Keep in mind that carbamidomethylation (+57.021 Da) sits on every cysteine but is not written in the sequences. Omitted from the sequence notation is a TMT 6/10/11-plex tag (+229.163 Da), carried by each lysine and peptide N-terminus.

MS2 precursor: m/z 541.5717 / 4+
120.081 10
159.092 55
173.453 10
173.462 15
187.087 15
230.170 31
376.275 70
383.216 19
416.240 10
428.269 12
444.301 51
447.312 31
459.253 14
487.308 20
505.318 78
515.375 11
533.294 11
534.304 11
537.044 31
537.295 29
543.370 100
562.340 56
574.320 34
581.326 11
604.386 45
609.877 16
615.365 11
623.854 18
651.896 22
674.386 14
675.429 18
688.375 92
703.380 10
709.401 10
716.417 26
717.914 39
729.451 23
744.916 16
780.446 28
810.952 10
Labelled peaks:
376.28	y1
505.32	y2
604.39	y3
609.88	y6²⁺
717.91	y8²⁺
810.95	y9²⁺
444.30	b2
543.37	b3
729.45	b4
651.90	b7²⁺
716.42	b8²⁺
780.45	b9²⁺
487.31	y2-H2O
709.40	y8-NH3²⁺
515.38	a3
615.37	internal KEQ
703.38	internal SEKE
159.09	immonium W
230.17	cleaved tag
Plausible peptides:
  TLVWSEKEQVEK (0.99)
Mods: only the fixed ones | Share of listed intensity explained: 58% | Cleavages seen: 9 of 11 | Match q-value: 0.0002

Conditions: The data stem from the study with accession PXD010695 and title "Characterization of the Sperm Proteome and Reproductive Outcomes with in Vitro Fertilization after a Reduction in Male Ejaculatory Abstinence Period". The sample analysed here came from Homo sapiens. Sample conditions: material: sperm from semen; clinical group: normal. For digestion, trypsin was used. Peptides were fragmented with HCD and the spectra were recorded on Orbitrap Fusion.